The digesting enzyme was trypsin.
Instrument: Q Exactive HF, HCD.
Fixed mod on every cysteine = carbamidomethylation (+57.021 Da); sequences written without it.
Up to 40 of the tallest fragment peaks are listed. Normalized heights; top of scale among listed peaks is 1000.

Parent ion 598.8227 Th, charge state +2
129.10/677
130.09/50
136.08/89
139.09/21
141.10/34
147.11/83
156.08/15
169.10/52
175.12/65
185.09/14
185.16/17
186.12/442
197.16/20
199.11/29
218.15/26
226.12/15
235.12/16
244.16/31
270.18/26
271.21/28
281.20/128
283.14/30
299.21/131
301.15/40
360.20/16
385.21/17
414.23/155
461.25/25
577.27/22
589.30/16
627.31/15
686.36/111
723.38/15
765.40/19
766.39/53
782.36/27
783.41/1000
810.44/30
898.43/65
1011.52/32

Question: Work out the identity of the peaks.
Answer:
b2-17: 169.10
y1: 175.12
b2: 186.12
int(PQ): 226.12
a3: 271.21
b3-18: 281.20
b3: 299.21
y3: 360.20
b4: 414.23
y4: 461.25
y5: 589.30
y6: 686.36
y7-18: 765.40
y7-17: 766.39
y7: 783.41
y8: 898.43
y9: 1011.52

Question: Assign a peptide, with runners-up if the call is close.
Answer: GKIDPPQTGQR
Probability correct: 0.99